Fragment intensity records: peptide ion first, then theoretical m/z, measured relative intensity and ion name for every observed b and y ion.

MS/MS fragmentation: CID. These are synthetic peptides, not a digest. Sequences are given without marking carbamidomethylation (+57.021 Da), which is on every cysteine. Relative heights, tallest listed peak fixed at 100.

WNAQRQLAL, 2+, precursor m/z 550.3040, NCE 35
203.139 8 y2
300.695 1 y5++
301.130 11 b2
316.223 2 y3
328.667 1 b5++
364.724 1 y6++
372.167 5 b3
392.696 3 b6++
400.243 4 y7++
444.282 2 y4
449.238 25 b7++
457.264 1 y8++
484.757 100 b8++
500.225 3 b4
600.383 9 y5
656.326 5 b5
728.441 11 y6
784.385 8 b6
799.478 30 y7
897.469 25 b7
913.521 4 y8
968.506 4 b8

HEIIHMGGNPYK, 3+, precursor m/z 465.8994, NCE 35
147.113 4 y1
204.118 1 y3++
247.142 1 b4++
261.140 1 y4++
267.109 12 b2
310.176 2 y2
315.672 100 b5++
318.161 1 y6++
380.193 12 b3
381.192 17 b6++
383.681 15 y7++
407.229 9 y3
409.703 9 b7++
438.213 9 b8++
452.211 20 y8++
493.277 48 b4
495.235 96 b9++
508.753 5 y9++
521.272 3 y4
543.761 36 b10++
565.295 20 y10++
578.293 9 y5
625.293 27 b11++
629.816 74 y11++
630.336 74 b5
635.315 78 y6
761.376 1 b6
766.355 61 y7
818.398 1 b7
875.419 1 b8
903.414 3 y8
989.462 3 b9
1016.498 1 y9

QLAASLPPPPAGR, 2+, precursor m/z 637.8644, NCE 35
232.140 1 y2
242.150 1 b2
303.178 1 y3
313.187 1 b3
346.198 1 y7++
384.224 2 b4
400.230 1 y4
402.740 1 y8++
446.256 1 y9++
471.256 2 b5
497.283 1 y5
517.293 1 y11++
584.340 45 b6
594.336 3 y6
681.393 1 b7
691.389 100 y7
778.446 1 b8
804.473 5 y8
875.499 1 b9
891.505 4 y9
962.542 3 y10
972.551 1 b10
1033.579 2 y11
1043.588 1 b11
1100.610 1 b12
1146.663 1 y12

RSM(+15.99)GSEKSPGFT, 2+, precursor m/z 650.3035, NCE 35
244.140 1 b2
267.134 12 y2
324.155 1 y3
383.193 1 y7++
391.176 3 b3
396.687 2 b7++
421.208 85 y4
440.203 3 b8++
448.197 6 b4
455.219 1 y9++
488.729 6 b9++
508.240 32 y5
517.240 15 b10++
535.229 12 b5
590.774 79 b11++
636.335 8 y6
664.272 25 b6
765.378 1 y7
792.367 65 b7
852.410 2 y8
879.399 100 b8
909.431 1 y9
976.452 1 b9
1033.473 3 b10
1056.467 1 y10
1143.499 2 y11
1180.542 1 b11

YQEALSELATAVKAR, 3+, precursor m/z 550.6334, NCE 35
175.119 1 y1
187.629 1 y3++
237.163 1 y4++
246.156 4 y2
272.682 1 y5++
292.129 93 b2
323.206 6 y6++
358.724 4 y7++
374.251 6 y3
415.266 7 y8++
421.172 25 b3
473.319 10 y4
479.788 13 y9++
492.209 10 b4
544.357 5 y5
579.846 48 y11++
605.293 7 b5
615.364 100 y12++
645.404 13 y6
692.325 1 b6
716.441 8 y7
738.391 1 b14++
743.915 30 y14++
821.368 3 b7
829.525 4 y8
934.452 1 b8
958.568 2 y9
1005.489 1 b9
1045.600 2 y10
1106.536 1 b10
1158.684 1 y11
1177.573 1 b11
1229.721 1 y12
1276.642 1 b12
1358.764 1 y13

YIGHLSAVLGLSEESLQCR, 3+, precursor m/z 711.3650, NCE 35
236.121 1 b4++
277.155 2 b2
288.650 1 y4++
332.166 1 y5++
334.176 4 b3
335.150 46 y2
336.179 9 b6++
396.687 2 y6++
421.232 1 b8++
461.208 2 y7++
463.208 91 y3
471.235 1 b4
477.774 6 b9++
504.724 10 y8++
506.285 10 b10++
561.266 4 y9++
562.827 31 b11++
576.292 38 y4
584.319 5 b5
589.777 12 y10++
606.343 24 b12++
646.319 13 y11++
663.324 59 y5
670.864 20 b13++
671.351 12 b6
731.372 1 y13++
735.385 50 b14++
742.388 3 b7
778.901 60 b15++
792.367 36 y6
831.430 3 y15++
835.443 71 b16++
841.457 17 b8
899.473 100 b17++
899.959 100 y16++
921.409 24 y7
928.470 3 y17++
954.541 16 b9
979.488 34 b18++
985.012 1 y18++
1008.441 20 y8
1011.562 14 b10
1121.526 1 y9
1124.646 14 b11
1178.547 5 y10
1211.678 5 b12
1340.721 1 b13
1469.763 1 b14
1556.796 1 b15

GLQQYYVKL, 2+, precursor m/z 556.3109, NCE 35
171.113 3 b2
260.197 47 y2
261.668 1 y4++
299.171 5 b3
343.200 1 y5++
359.265 12 y3
407.229 1 y6++
427.230 7 b4
471.258 34 y7++
490.764 31 b8++
522.329 14 y4
590.293 17 b5
685.392 10 y5
753.357 14 b6
813.451 16 y6
852.425 100 b7
941.509 9 y7
980.520 15 b8

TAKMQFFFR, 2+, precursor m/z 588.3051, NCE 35
173.092 1 b2
175.119 2 y1
280.647 1 b5++
301.187 4 b3
322.187 5 y2
354.181 1 b6++
432.228 16 b4
438.215 1 y6++
469.256 8 y3
501.249 1 b8++
502.263 100 y7++
537.781 14 y8++
560.286 20 b5
616.324 17 y4
707.354 4 b6
744.383 40 y5
854.423 3 b7
875.423 62 y6
1001.491 4 b8
1003.518 9 y7
1074.555 1 y8